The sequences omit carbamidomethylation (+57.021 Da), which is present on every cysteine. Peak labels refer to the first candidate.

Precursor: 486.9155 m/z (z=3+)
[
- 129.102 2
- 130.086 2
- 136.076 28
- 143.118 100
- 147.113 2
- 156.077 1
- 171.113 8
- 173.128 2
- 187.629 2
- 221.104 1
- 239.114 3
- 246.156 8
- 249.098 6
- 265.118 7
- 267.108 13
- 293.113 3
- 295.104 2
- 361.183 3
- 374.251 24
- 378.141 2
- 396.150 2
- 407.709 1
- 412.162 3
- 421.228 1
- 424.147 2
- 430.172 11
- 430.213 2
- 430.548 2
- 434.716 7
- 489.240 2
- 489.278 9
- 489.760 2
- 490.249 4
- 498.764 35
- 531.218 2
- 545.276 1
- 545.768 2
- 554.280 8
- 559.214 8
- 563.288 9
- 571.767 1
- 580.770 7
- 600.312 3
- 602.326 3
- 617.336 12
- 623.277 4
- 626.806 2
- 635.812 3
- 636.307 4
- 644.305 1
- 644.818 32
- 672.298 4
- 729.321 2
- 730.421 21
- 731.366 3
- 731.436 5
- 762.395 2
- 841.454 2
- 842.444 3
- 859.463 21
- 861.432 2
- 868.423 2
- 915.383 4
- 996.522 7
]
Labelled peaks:
147.113  y1
374.251  y3
187.629  y3^2
489.278  y4
617.336  y5
730.421  y6
859.463  y7
996.522  y8
498.764  y8^2
563.288  y9^2
644.818  y10^2
430.213  y10^3
171.113  b2
729.321  b6
129.102  y1-H2O
130.086  y1-NH3
600.312  y5-NH3
841.454  y7-H2O
842.444  y7-NH3
421.228  y7-H2O^2
489.760  y8-H2O^2
490.249  y8-NH3^2
554.280  y9-H2O^2
635.812  y10-H2O^2
636.307  y10-NH3^2
143.118  a2
239.114  EH-CO internal
249.098  EH-H2O internal
265.118  YE-CO internal
267.108  EH internal
293.113  YE internal
378.141  EHE-H2O internal
396.150  EHE internal
412.162  YEH-H2O internal
430.172  YEH internal
559.214  YEHE internal
136.076  Y immonium
430.548  y10^3 isotope
Putative peptide: GIYEHELQDARK (prob. 99%)
Modifications: none | Formula: C63H99N19O21 | Theoretical neutral mass: 1457.7263 Da | Mass error: -1.1 ppm | Intensity explained: 85% | Backbone bonds with an ion: 9 of 11 | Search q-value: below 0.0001 | Protein: Lamin-C-like (LOC113501742, A0A7E5WDM1) | Measured neutral mass: 1457.725 Da | Stretches of unproven order: G1-I2, A10-R11

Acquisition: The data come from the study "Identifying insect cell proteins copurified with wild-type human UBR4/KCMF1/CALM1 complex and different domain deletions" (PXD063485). The sample originates from Trichoplusia ni. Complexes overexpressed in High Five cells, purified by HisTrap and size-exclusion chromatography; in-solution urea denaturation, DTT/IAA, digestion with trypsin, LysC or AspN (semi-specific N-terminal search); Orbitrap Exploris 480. The enzyme used for digestion was trypsin. Acquisition: HCD on Orbitrap Exploris 480.